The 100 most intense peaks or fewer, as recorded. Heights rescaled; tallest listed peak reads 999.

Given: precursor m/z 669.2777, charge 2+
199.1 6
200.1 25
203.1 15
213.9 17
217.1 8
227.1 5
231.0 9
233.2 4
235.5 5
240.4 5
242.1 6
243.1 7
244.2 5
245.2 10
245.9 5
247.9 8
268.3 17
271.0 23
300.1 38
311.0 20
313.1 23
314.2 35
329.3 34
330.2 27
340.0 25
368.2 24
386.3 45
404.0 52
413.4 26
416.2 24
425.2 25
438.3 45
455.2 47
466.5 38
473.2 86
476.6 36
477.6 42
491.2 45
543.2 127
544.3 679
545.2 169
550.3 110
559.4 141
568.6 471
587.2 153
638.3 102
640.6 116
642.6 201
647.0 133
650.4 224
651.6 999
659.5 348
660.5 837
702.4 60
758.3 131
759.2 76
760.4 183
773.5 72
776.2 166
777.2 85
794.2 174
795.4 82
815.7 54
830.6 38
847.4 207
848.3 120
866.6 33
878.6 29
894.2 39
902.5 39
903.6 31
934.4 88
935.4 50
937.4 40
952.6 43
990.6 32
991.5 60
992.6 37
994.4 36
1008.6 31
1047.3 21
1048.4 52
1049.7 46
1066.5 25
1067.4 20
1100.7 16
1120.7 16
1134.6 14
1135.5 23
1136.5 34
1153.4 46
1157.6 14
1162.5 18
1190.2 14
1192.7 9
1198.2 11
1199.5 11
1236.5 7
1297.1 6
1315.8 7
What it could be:
#1 SDSGGSSSEPFDR[+10.0083] | 99%
Matched intensity: 49%; Bond coverage: 9 of 12; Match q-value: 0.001; Source protein: Protein PRRC2A (PRRC2A, P48634); Location: 759-771; Observed mass: 1336.541 Da; Residues whose order the peaks leave open: S1-D2, S8-E9, P10-F11
Matched peaks: 300.1 -> y(2) | 404.0 -> b(5) | 473.2 -> b(6)-H2O | 491.2 -> b(6) | 544.3 -> y(4) | 545.2 -> y(4) M+1 | 550.3 -> a(7) | 559.4 -> y(11)-H2O++ | 568.6 -> y(11)++ | 660.5 -> prec-H2O++ | 760.4 -> y(6) | 776.2 -> b(9)-H2O | 777.2 -> b(9)-H2O M+1 | 794.2 -> b(9) | 795.4 -> b(9) M+1 | 847.4 -> y(7) | 848.3 -> y(7) M+1 | 934.4 -> y(8) | 935.4 -> y(8) M+1 | 991.5 -> y(9) | 992.6 -> y(9) M+1 | 1048.4 -> y(10) | 1135.5 -> y(11) | 1153.4 -> b(12)

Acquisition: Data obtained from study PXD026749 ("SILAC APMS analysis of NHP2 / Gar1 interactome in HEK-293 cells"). The sample material stems from Homo sapiens. Sample details: strain: HEK293 Flp-In T-REx; material: GFP-Trap immunoprecipitate from whole-cell extract; treatment: doxycycline induction of GFP-tagged bait; time: 3 h induction; extract: SDS-PAGE gel slices, in-gel trypsin digest; mixed silac conditions: parental control cells (light), GFP-NHP2 (medium), GFP-GAR1 (heavy). Digestion of the proteins employed trypsin. Acquisition instrument: LTQ Orbitrap Elite. Low-resolution MS/MS; allow 0.5 m/z on fragment masses.